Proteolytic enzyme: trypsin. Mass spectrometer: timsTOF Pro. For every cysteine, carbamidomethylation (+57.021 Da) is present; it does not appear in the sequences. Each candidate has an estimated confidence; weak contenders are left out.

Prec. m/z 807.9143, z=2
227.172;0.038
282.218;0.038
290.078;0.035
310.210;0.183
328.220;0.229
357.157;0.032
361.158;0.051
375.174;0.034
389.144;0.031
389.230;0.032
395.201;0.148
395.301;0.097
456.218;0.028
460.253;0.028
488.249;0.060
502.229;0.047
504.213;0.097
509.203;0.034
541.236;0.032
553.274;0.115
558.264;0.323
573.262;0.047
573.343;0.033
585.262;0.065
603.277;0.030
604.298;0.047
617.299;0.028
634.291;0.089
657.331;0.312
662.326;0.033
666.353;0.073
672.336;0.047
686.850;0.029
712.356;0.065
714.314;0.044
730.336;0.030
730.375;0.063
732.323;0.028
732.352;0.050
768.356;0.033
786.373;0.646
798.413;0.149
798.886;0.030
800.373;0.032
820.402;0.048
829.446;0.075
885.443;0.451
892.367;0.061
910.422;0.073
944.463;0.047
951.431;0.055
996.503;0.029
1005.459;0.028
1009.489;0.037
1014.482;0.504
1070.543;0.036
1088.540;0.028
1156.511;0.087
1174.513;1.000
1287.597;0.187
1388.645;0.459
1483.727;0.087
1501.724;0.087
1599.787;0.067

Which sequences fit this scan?
ILTLCEVEVYGYR, almost certain, 99%

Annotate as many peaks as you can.
b2 at 227.172, internal CE at 290.078, b3-H2O at 310.210, b3 at 328.220, internal CEV at 389.144, y3 at 395.201, internal LTLC at 488.249, internal LCEV at 502.229, y4-NH3 at 541.236, y4 at 558.264, y5 at 657.331, b6 at 730.375, y6-H2O at 768.356, y6 at 786.373, b7 at 829.446, y7 at 885.443, y8 at 1014.482, y9-H2O at 1156.511, y9 at 1174.513, y10 at 1287.597, y11 at 1388.645, y12-H2O at 1483.727, y12 at 1501.724

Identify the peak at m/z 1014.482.
The peak at m/z 1014.482 comes from y8, that is, the last 8 residues (EVEVYGYR), charge 1+.